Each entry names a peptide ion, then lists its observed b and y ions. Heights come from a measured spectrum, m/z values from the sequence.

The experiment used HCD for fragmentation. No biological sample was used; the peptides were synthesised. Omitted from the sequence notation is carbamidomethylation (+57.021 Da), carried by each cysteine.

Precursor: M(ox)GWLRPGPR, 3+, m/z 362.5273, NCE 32
175.119 (I=18) y1;
213.627 (I=10) y4^2+;
272.172 (I=10) y2;
291.677 (I=14) y5^2+;
329.193 (I=11) y3;
348.219 (I=100) y6^2+;
426.246 (I=86) y4;
441.259 (I=23) y7^2+;
469.770 (I=54) y8^2+

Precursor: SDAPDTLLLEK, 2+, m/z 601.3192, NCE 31
147.113 (I=8) y1;
203.066 (I=68) b2;
274.103 (I=15) b3;
276.155 (I=8) y2;
389.239 (I=15) y3;
464.771 (I=100) y8^2+;
500.290 (I=12) y9^2+;
502.324 (I=13) y4;
615.408 (I=7) y5;
716.455 (I=22) y6;
831.482 (I=37) y7;
928.535 (I=84) y8;
999.572 (I=15) y9;
1114.599 (I=1) y10

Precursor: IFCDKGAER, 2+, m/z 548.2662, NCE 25
175.119 (I=10) y1;
261.160 (I=22) b2;
304.162 (I=2) y2;
375.199 (I=2) y3;
418.190 (I=68) y7^2+;
421.190 (I=11) b3;
432.220 (I=19) y4;
491.724 (I=100) y8^2+;
536.217 (I=10) b4;
560.315 (I=21) y5;
664.312 (I=3) b5;
675.342 (I=20) y6;
792.371 (I=1) b7;
835.373 (I=61) y7;
921.413 (I=5) b8;
982.441 (I=7) y8

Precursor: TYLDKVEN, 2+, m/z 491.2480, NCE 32
133.061 (I=19) y1;
265.118 (I=45) b2;
361.172 (I=3) y3;
489.267 (I=16) y4;
604.294 (I=48) y5;
717.378 (I=100) y6;
720.393 (I=6) b6;
849.435 (I=6) b7;
880.441 (I=6) y7

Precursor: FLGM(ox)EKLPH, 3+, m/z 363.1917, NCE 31
156.077 (I=100) y1;
253.130 (I=72) y2;
261.160 (I=3) b2;
312.179 (I=4) y5^2+;
366.214 (I=10) y3;
385.697 (I=20) y6^2+;
414.208 (I=78) y7^2+;
470.750 (I=26) y8^2+;
494.309 (I=13) y4;
623.351 (I=19) y5;
827.408 (I=6) y7

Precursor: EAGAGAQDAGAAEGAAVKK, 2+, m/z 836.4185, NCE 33
147.113 (I=13) y1;
201.087 (I=10) b2;
258.108 (I=36) b3;
275.208 (I=41) y2;
329.146 (I=19) b4;
374.276 (I=19) y3;
386.167 (I=20) b5;
445.313 (I=24) y4;
457.204 (I=21) b6;
486.777 (I=1) y11^2+;
516.350 (I=9) y5;
573.372 (I=50) y6;
585.263 (I=9) b7;
608.320 (I=11) y13^2+;
643.839 (I=9) y14^2+;
672.349 (I=28) y15^2+;
700.290 (I=9) b8;
702.414 (I=30) y7;
707.868 (I=13) y16^2+;
736.379 (I=41) y17^2+;
771.327 (I=10) b9;
771.897 (I=11) y18^2+;
773.452 (I=47) y8;
844.489 (I=28) y9;
899.385 (I=8) b11;
901.510 (I=100) y10;
970.422 (I=6) b12;
972.547 (I=80) y11;
1087.574 (I=93) y12;
1099.465 (I=4) b13;
1215.633 (I=53) y13;
1227.524 (I=1) b15;
1286.670 (I=23) y14;
1298.561 (I=2) b16;
1343.691 (I=39) y15;
1397.629 (I=1) b17;
1414.729 (I=3) y16;
1471.750 (I=3) y17

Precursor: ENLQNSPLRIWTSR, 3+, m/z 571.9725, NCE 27
244.093 (I=13) b2;
357.177 (I=3) b3;
363.199 (I=4) y3;
409.735 (I=4) y6^2+;
514.804 (I=29) y8^2+;
549.278 (I=9) y4;
558.320 (I=42) y9^2+;
615.341 (I=100) y10^2+;
662.362 (I=8) y5;
679.370 (I=71) y11^2+;
735.912 (I=49) y12^2+;
792.934 (I=3) y13^2+

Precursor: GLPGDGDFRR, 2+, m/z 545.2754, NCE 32
171.113 (I=3) b2;
175.119 (I=20) y1;
325.672 (I=34) y5^2+;
383.186 (I=2) y6^2+;
411.696 (I=2) y7^2+;
460.223 (I=100) y8^2+;
478.288 (I=8) y3;
516.765 (I=2) y9^2+;
650.337 (I=4) y5;
822.385 (I=2) y7;
919.438 (I=4) y8

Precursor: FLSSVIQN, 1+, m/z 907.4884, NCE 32
261.119 (I=54) y2;
261.160 (I=100) b2;
348.192 (I=37) b3;
374.203 (I=37) y3;
435.224 (I=31) b4;
534.292 (I=83) b5;
647.376 (I=16) b6

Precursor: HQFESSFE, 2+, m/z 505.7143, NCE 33
148.060 (I=100) y1;
266.125 (I=66) b2;
271.622 (I=4) b4^2+;
295.129 (I=40) y2;
413.193 (I=23) b3;
542.236 (I=32) b4;
629.268 (I=14) b5;
716.300 (I=35) b6;
863.368 (I=6) b7